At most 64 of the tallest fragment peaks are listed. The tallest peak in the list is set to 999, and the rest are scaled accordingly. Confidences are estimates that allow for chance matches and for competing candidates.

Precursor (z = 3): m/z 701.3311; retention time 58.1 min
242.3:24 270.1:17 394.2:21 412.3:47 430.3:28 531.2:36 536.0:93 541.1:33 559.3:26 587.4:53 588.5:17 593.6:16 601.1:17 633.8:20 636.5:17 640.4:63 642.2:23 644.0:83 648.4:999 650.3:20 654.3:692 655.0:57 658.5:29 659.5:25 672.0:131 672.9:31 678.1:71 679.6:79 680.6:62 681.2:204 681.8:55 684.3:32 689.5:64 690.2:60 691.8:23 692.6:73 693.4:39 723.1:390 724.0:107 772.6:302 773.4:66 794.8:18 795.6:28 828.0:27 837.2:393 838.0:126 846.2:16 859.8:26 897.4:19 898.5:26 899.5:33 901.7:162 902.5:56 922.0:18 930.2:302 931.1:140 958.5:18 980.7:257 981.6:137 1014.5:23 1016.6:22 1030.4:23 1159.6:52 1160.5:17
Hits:
1) AATGEEVSATDLGGAQLHC(cam)SK (firm)
Mods: carbamidomethylation on C19
Chemical formula: C85H140N26O34S
Bonds covered: 11 of 20
Measured neutral mass: 2100.971 Da
Residues whose order the peaks leave open: T10-D11, L12-L17, C19-K21
Peak annotations:
- y19³⁺, 654.3
- y16²⁺, 837.2
- y14²⁺, 723.1
- y15²⁺ or y6, 772.6
- y18²⁺, 930.2
- y19²⁺, 980.7
- y17²⁺, 901.7
- y20-H2O³⁺ or y20-NH3³⁺, 672.0
- y10²⁺, 536.0
- y12²⁺, 644.0
- y13²⁺, 679.6
- y4, 531.2
- b10-H2O, 899.5
- b7, 658.5
- b5, 430.3
- b6, 559.3
- b11-H2O, 1014.5
- y3, 394.2

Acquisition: Sample: Magallana gigas. The sample: material: gill mitochondria; extract: phosphoprotein-enriched mitochondrial proteins. The peptides result from digestion with trypsin. Frag. method: CID. Fragment tolerance: 0.5 m/z.